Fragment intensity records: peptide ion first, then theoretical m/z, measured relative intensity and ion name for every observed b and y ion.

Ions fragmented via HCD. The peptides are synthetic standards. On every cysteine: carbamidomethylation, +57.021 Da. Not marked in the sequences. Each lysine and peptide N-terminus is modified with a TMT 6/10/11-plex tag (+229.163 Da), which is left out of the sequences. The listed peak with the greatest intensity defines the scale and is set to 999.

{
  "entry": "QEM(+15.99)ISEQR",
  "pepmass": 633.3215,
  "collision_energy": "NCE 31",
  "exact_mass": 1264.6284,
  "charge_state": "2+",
  "peakList": [[175.119, 280, "y1"], [303.178, 999, "y2"], [358.229, 260, "b1"], [487.271, 280, "b2"], [632.336, 100, "y5"], [634.307, 120, "b3"], [747.391, 160, "b4"], [834.423, 210, "b5"], [908.414, 100, "y7"], [963.465, 529, "b6"], [1091.524, 160, "b7"]]
}

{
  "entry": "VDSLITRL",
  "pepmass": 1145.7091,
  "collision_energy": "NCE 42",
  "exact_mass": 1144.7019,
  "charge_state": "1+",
  "peakList": [[288.203, 70, "y2"], [329.239, 280, "b1"], [389.251, 90, "y3"], [444.266, 999, "b2"], [531.298, 979, "b3"], [644.382, 759, "b4"], [702.451, 360, "y6"], [757.466, 330, "b5"]]
}

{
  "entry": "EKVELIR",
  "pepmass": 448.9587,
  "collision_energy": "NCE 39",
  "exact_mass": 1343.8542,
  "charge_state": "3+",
  "peakList": [[175.119, 549, "y1"], [288.203, 20, "y2"], [358.739, 80, "b2^2+"], [359.213, 50, "b1"], [401.287, 130, "y3"], [408.273, 130, "b3^2+"], [472.794, 999, "b4^2+"], [493.832, 110, "y6^2+"], [529.337, 450, "b5^2+"], [530.330, 80, "y4"], [585.879, 180, "b6^2+"], [629.398, 50, "y5"], [944.582, 10, "b4"]]
}

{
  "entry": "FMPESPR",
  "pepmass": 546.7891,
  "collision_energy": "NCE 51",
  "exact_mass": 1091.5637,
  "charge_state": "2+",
  "peakList": [[175.119, 509, "y1"], [272.172, 220, "y2"], [359.204, 210, "y3"], [377.239, 999, "b1"], [488.246, 30, "y4"], [508.279, 649, "b2"], [585.299, 100, "y5"], [605.332, 30, "b3"], [716.340, 30, "y6"], [734.374, 80, "b4"]]
}

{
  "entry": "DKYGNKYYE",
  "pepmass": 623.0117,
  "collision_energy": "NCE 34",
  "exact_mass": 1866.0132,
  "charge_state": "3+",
  "peakList": [[148.060, 83, "y1"], [311.124, 194, "y2"], [345.197, 999, "b1"], [351.731, 500, "b2^2+"], [433.263, 333, "b3^2+"], [461.774, 222, "b4^2+"], [474.187, 28, "y3"], [518.795, 333, "b5^2+"], [697.424, 111, "b6^2+"], [761.919, 833, "y8^2+"], [778.956, 83, "b7^2+"], [831.445, 139, "y4"], [945.488, 83, "y5"], [1002.509, 222, "y6"], [1036.583, 56, "b5"], [1165.573, 139, "y7"]]
}

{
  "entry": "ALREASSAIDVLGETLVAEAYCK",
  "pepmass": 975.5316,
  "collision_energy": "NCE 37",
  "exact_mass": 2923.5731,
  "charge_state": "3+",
  "peakList": [[301.207, 10, "b1"], [376.276, 140, "y1"], [472.772, 10, "b7^2+"], [508.290, 30, "b8^2+"], [536.306, 240, "y2"], [564.832, 60, "b9^2+"], [622.346, 999, "b10^2+"], [671.880, 420, "b11^2+"], [699.370, 230, "y3"], [728.422, 230, "b12^2+"], [756.933, 230, "b13^2+"], [770.407, 250, "y4"], [821.454, 340, "b14^2+"], [857.504, 10, "b6"], [871.978, 250, "b15^2+"], [899.449, 210, "y5"], [928.520, 70, "b16^2+"], [970.487, 410, "y6"], [978.054, 50, "b17^2+"], [1013.573, 30, "b18^2+"], [1015.573, 40, "b8"], [1069.555, 220, "y7"], [1078.094, 20, "b19^2+"], [1128.657, 30, "b9"], [1182.639, 80, "y8"], [1243.684, 190, "b10"], [1283.687, 50, "y9"], [1342.753, 70, "b11"], [1412.729, 20, "y10"], [1455.837, 40, "b12"], [1469.751, 50, "y11"], [1512.858, 30, "b13"], [1582.835, 20, "y12"], [1641.901, 20, "b14"], [1742.949, 10, "b15"]]
}

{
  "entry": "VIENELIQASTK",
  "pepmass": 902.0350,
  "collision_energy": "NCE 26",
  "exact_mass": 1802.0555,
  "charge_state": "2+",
  "peakList": [[329.239, 999, "b1"], [376.276, 454, "y1"], [442.323, 590, "b2"], [477.323, 318, "y2"], [564.355, 636, "y3"], [571.365, 590, "b3"], [635.393, 590, "y4"], [685.408, 227, "b4"], [763.451, 908, "y5"], [814.451, 545, "b5"], [876.535, 500, "y6"], [927.535, 500, "b6"], [989.619, 363, "y7"], [1040.619, 545, "b7"], [1118.662, 136, "y8"], [1168.677, 272, "b8"], [1232.705, 272, "y9"], [1239.715, 182, "b9"], [1326.747, 91, "b10"], [1361.747, 272, "y10"], [1474.831, 363, "y11"]]
}